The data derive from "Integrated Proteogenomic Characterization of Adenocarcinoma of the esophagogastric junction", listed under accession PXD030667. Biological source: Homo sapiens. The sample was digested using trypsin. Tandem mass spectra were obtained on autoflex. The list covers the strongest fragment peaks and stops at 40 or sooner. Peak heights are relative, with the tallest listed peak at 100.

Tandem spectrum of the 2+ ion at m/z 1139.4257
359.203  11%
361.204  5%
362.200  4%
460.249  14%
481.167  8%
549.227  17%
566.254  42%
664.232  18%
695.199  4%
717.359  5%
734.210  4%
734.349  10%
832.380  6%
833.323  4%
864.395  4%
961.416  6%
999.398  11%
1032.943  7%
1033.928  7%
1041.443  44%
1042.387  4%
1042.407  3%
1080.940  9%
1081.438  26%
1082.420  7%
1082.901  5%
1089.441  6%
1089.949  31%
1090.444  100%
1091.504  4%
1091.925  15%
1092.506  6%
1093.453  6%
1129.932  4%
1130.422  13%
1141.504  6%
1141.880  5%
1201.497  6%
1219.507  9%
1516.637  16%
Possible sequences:
#1 LS(ph)EGS(ph)QPAEEEEDQETPSR, probability 0.99
Chemical formula: C84H134N24O46P2
Theoretical neutral mass: 2276.8359 Da
Matched intensity: 43%
Backbone bonds with an ion: 10 of 18
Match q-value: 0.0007
Protein's organism: Homo sapiens
Labelled peaks:
ion	m/z
y(3)	359.203
y(4)	460.249
y(6)	717.359
y(7)	832.380
y(8)	961.416
y(9)	1090.444
y(10)	1219.507
y(13)	1516.637
y(17) 2+	999.398
y(18) 2+	1082.901
y(10)-H2O	1201.497
b(6)-H3PO4	664.232
prec-H2O 2+	1130.422